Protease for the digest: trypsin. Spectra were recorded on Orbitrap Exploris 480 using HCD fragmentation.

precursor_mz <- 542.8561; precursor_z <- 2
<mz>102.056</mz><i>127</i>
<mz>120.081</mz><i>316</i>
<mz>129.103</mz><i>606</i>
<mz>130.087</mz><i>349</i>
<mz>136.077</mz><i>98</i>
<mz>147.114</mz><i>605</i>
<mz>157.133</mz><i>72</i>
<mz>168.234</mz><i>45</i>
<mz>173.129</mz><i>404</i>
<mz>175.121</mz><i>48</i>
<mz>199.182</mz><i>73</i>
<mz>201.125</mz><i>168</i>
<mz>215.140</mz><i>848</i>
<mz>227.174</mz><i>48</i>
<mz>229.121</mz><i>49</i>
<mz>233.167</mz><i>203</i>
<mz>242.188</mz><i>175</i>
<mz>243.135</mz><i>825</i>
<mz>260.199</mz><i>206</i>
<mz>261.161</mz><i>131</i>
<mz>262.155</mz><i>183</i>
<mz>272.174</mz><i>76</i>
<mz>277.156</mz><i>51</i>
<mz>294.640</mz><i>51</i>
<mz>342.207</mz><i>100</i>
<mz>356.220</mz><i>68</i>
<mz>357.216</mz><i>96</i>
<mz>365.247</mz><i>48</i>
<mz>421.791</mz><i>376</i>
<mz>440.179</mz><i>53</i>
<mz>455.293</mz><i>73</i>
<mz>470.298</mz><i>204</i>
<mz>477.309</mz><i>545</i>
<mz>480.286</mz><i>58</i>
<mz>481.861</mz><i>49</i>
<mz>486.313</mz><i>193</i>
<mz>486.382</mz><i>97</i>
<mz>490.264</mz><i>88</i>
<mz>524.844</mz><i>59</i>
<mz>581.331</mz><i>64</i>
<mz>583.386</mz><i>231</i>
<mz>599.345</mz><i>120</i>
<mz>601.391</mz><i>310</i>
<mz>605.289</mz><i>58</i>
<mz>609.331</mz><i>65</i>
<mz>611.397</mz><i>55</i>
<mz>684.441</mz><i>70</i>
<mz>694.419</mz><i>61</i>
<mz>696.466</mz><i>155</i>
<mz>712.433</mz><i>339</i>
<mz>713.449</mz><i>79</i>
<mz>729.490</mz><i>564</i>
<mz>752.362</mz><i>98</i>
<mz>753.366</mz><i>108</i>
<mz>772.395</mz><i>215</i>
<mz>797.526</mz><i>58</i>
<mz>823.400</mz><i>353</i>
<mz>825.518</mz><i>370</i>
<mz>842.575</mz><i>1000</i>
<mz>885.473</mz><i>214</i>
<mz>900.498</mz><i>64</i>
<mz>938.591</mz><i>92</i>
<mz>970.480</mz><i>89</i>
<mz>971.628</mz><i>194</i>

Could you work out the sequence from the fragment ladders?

Since the precursor at m/z 542.8561 has charge 2+, its neutral mass is 1083.698 Da.

y series from the C-terminal end, starting value H2O + H+ (19.018):
y1 147.114: +128.096 = K
y2 260.199: +113.085 = L/I
y? 601.391: +341.192 = residues left unassigned
y? 729.490: +128.099 = K
y? 842.575: +113.085 = L/I
y? 971.628: +129.053 = E
The last y ion falls 113.08 short of MH+, which corresponds to L/I

Take a proton (1.007) as the start and read the b series from the N-terminus:
b2 243.135: +242.128 = a mass that would fit E + L/I, or K + N
b3 356.220: +113.085 = L/I
b5 599.345: +243.125 = a mass that would fit D + K, or R + S
b6 712.433: +113.088 = L/I
b7 825.518: +113.085 = L/I
b8 938.591: +113.073 = L/I
Spacing between the final b ion and MH+ minus water: 128.10 = K

Across the two ladders, b 599.345 to the complement of y 601.391: 115.02 = D

Peptide: LELKDLLLK | calculated mass: 1083.690 Da. The masses do not tell L from I, so that choice is not read from the ladders.

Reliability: very high
What each peak is:
imm E 102.056
y1-H2O 129.103
y1-NH3 130.087
y1 147.114
internal LL-CO 199.182
internal DL-CO 201.125
a2 215.140
internal LL 227.174
internal DL 229.121
y2-H2O 242.188
b2 243.135
y2 260.199
internal DLL 342.207
b3 356.220
internal LKD 357.216
y6++ 365.247
y7++ 421.791
internal LKDL 470.298
y8-H2O++ 477.309
y8++ 486.313
b5-H2O 581.331
y5-H2O 583.386
b5 599.345
y5 601.391
b6-H2O 694.419
b6 712.433
y6 729.490
b7 825.518
y7 842.575
b8 938.591
y8 971.628
Probably co-isolated: IFAFDIDSR [z=2] - y1 175.121, b2 261.161, y2 262.155, y4 490.264, y5 605.289, y6 752.362, y7 823.400